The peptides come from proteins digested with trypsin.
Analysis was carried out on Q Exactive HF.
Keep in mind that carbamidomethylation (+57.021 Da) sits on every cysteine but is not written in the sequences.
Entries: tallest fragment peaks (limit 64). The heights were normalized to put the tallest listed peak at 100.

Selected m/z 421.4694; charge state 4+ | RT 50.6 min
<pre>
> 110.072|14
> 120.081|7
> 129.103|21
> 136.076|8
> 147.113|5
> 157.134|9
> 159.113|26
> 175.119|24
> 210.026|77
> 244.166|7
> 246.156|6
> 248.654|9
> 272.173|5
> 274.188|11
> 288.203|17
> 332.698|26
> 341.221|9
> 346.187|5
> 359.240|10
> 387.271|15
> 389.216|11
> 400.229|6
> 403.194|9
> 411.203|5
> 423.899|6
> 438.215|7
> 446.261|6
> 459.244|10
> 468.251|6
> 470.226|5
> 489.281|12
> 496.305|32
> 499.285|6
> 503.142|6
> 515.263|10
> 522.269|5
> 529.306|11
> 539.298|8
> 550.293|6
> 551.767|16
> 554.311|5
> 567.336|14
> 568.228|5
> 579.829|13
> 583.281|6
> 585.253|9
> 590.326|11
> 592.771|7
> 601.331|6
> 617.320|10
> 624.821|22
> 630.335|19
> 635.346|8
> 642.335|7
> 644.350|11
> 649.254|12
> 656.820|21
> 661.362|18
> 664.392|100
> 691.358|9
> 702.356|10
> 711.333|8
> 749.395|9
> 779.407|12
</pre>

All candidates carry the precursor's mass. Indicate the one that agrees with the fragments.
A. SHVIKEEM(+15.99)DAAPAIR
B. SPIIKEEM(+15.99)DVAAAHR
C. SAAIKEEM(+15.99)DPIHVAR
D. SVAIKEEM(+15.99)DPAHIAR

SVAIKEEM(+15.99)DPAHIAR, listed as D.

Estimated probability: 99%
Peak annotations: 664.39 -> y6, 496.31 -> y4, 159.11 -> a2, 332.70 -> y6++, 175.12 -> y1, 624.82 -> y11-CH4SO++, 656.82 -> y11++, 567.34 -> y5, 110.07 -> immonium H, 779.41 -> y7, 359.24 -> y3, 248.65 -> y4++, 438.22 -> y11+++, 592.77 -> y10++, 246.16 -> y2